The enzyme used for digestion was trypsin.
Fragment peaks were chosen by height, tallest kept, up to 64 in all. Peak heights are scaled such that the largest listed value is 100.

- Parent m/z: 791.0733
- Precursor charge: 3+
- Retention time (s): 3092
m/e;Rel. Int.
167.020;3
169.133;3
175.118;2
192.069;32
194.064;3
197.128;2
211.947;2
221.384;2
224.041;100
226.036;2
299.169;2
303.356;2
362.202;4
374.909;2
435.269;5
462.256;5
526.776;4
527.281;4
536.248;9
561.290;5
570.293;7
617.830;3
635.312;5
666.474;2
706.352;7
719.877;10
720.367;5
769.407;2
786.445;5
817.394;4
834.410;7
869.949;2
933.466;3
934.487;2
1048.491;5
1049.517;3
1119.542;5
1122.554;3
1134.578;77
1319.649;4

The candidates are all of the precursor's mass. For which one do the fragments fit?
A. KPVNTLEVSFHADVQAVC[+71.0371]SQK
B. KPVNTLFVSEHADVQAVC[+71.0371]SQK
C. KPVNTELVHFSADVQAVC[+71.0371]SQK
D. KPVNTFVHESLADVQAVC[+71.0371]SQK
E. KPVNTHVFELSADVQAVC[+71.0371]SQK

Which one? D, KPVNTFVHESLADVQAVC[+71.0371]SQK. The b and y ion matches total 10 for A, 10 for B, 10 for C, 15 for D and 13 for E.

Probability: 0.99
Matched peaks: {"y3": 362.202, "y4": 536.248, "y5": 635.312, "y6": 706.352, "y7": 834.410, "y8": 933.466, "y9": 1048.491, "y10": 1119.542, "y12": 1319.649, "b7": 786.445, "b8++": 462.256, "b9++": 526.776, "b10++": 570.293, "b13++": 719.877, "b14++": 769.407, "y7-NH3": 817.394, "b10-NH3": 1122.554, "b10-H2O++": 561.290, "b11-H2O++": 617.830, "internal VQA": 299.169, "b9++ 13C": 527.281}